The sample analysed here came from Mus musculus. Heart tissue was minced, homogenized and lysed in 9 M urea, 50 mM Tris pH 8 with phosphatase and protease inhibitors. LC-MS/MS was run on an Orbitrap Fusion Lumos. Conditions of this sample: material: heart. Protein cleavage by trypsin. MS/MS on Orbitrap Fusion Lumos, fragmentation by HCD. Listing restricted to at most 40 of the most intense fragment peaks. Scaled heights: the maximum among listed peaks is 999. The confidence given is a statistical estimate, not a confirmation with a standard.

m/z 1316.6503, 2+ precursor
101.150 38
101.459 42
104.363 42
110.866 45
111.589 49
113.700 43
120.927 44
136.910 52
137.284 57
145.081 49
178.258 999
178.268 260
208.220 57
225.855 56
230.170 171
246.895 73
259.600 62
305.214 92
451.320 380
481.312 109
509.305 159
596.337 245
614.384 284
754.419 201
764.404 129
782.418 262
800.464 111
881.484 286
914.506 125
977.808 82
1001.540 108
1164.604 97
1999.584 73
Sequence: (tmtpro)-GFSWVGGGEDTAYSNWYK(tmtpro) [0.99]
Modifications: a TMTpro tag on the N-terminus and a TMTpro tag on K18 | Molecular formula: C110[13C]14H172N24[15N]4O35 | Bond coverage: 10 of 17 | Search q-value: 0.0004 | Protein match: Complement component C1q receptor (Cd93, O89103) | Protein positions: 112-129 | Observed mass: 2631.286 Da | Stretches of unproven order: G1-F2, G6-A12
Peaks accounted for:
* 451.32 = y(1)
* 614.38 = y(2)
* 800.46 = y(3)
* 914.51 = y(4)
* 1001.54 = y(5)
* 1164.60 = y(6)
* 509.31 = b(2)
* 596.34 = b(3)
* 782.42 = b(4)
* 881.48 = b(5)
* 764.40 = b(4)-H2O
* 481.31 = a(2)
* 754.42 = a(4)
* 305.21 = intact tag